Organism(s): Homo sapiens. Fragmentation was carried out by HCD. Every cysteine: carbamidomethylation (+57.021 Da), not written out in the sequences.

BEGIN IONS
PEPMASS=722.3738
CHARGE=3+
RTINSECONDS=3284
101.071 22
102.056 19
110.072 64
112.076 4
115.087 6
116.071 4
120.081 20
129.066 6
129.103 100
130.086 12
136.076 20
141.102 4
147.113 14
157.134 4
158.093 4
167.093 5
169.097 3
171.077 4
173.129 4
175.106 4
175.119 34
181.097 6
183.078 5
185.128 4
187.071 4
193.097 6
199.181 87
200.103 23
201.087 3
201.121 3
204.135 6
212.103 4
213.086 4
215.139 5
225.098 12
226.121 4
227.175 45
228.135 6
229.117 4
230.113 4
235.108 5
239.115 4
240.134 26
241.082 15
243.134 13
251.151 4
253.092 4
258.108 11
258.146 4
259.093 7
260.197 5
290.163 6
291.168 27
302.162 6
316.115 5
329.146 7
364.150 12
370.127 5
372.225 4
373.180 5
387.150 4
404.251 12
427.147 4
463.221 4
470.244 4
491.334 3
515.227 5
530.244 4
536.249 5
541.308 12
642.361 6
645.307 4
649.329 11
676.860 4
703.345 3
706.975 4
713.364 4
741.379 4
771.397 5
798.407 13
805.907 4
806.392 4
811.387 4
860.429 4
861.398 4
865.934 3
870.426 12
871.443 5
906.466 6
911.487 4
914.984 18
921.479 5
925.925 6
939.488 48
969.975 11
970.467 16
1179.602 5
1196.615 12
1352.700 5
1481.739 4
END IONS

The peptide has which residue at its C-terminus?
Lysine, i.e. K.

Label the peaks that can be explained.
mz,ion
101.071,imm Q
102.056,imm E
110.072,imm H
129.103,y1-H2O
130.086,y1-NH3
147.113,y1
199.181,a2
204.135,y2
227.175,b2
240.134,LSG-H2O internal
258.146,LSG internal
291.168,y3
316.115,EEG internal
329.146,AQE internal
387.150,QEE internal
404.251,y4
470.244,y9++
536.249,PAETH internal
541.308,y5
642.361,y6
649.329,PAETHL internal
676.860,y13++
741.379,y14++
771.397,y7
805.907,y15++
870.426,b8
921.479,y9-H2O
925.925,y17-NH3++
939.488,y9
969.975,y18++
1179.602,y11-NH3
1196.615,y11
1352.700,y13
1481.739,y14

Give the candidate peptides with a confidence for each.
ILAQEEEGVEKPAETHLSGK [near certain]

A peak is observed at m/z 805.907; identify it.
m/z 805.907 is assigned as y15++, that is, the last 15 residues (EEGVEKPAETHLSGK), charge 2+.